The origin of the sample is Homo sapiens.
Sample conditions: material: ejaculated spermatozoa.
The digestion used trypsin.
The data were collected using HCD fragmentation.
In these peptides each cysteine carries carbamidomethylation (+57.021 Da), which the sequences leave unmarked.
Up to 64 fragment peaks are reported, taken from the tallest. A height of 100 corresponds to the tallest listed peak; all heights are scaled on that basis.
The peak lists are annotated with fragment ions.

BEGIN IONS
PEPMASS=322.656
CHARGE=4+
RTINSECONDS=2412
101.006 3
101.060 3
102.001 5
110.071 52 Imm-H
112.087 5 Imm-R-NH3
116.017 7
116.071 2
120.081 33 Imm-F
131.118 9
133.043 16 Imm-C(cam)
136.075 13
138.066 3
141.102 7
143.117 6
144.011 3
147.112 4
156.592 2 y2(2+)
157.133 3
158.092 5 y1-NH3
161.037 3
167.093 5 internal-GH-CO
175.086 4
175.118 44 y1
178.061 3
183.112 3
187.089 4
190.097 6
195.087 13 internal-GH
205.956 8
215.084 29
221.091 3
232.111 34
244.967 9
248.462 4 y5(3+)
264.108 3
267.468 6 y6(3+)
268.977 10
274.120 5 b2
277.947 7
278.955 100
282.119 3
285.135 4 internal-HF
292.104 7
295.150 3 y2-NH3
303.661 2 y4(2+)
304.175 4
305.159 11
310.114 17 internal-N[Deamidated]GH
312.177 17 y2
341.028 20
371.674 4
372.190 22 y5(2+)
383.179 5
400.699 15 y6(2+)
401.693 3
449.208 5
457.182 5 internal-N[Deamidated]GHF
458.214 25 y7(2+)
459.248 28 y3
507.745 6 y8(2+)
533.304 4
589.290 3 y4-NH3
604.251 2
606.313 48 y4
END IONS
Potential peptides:
#1 LCVN[Deamidated]GHFFHR: 0.99
PTMs: deamidation on N4
Intensity explained: 51%
Backbone bonds with an ion: 8 of 9
Source protein: [F-actin]-monooxygenase MICAL1 (MICAL1, Q8TDZ2)
Residues: 710-719
Measured neutral mass: 1286.595 Da